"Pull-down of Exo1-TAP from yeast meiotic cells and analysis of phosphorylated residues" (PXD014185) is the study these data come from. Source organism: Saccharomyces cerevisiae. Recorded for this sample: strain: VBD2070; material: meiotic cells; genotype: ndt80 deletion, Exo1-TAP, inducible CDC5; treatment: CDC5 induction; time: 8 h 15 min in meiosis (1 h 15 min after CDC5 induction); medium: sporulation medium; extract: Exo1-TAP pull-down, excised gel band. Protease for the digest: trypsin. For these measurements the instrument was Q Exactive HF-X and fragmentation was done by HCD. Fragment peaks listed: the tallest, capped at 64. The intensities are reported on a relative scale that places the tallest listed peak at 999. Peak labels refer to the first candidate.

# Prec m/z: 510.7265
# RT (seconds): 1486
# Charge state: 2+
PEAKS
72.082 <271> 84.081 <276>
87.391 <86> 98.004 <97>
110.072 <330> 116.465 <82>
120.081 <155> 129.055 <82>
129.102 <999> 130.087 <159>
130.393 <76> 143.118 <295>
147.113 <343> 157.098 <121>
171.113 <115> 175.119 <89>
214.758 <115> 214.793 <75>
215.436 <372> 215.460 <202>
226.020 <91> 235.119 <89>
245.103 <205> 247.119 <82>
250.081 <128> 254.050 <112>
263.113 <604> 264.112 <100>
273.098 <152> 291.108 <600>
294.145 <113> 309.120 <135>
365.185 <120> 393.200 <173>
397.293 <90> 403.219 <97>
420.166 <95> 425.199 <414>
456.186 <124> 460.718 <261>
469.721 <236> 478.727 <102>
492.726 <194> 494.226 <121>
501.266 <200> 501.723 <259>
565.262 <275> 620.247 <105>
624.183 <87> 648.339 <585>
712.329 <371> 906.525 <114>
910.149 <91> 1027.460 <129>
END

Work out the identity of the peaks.
129.10 (y(1)-H2O); 291.11 (b(2)-H2O); 425.20 (y(7)^2); 712.33 (y(6)); 147.11 (y(1)); 110.07 (H immonium); 84.08 (K-NH3 immonium); 565.26 (y(5)); 501.72 (p-H2O^2); 501.27 (y(5)-CH4SO); 393.20 (y(7)-CH4SO^2); 130.09 (y(1)-NH3); 120.08 (F immonium); 309.12 (b(2)); 456.19 (b(3)); 494.23 (y(4)); 365.19 (y(3)); 294.15 (y(2)); 478.73 (p-CH4SO^2); 264.11 (b(4)^2)

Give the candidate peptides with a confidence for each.
  (ac)-EHFAEAM(ox)K [0.85]

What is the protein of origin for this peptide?
Cell division control protein 48 (CDC48, P25694), residues 756 to 763.

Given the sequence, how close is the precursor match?
Error in ppm: +0.2 (calculated m/z 510.7264).